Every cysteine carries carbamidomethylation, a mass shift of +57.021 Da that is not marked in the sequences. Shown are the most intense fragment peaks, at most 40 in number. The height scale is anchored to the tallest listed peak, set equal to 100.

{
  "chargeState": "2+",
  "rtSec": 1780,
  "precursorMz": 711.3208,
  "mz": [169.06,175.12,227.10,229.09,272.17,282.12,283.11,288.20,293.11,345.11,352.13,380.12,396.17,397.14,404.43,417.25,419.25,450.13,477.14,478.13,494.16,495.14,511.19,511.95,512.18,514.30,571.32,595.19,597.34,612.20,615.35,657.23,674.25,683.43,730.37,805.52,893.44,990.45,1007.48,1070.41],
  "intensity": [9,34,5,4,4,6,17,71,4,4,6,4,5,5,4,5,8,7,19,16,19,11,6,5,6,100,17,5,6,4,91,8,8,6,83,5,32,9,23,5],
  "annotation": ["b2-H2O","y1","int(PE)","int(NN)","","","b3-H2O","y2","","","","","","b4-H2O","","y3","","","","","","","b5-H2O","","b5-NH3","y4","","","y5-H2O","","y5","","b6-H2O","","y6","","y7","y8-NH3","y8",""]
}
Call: EGNNNYDTPELR 99%
Modified residues: none
Bonds covered: 8 of 11
Protein match: Neuropilin-1 (NRP1, O14786)
Neutral mass: 1420.627 Da

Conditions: The sample was obtained from Homo sapiens. These are HCD spectra.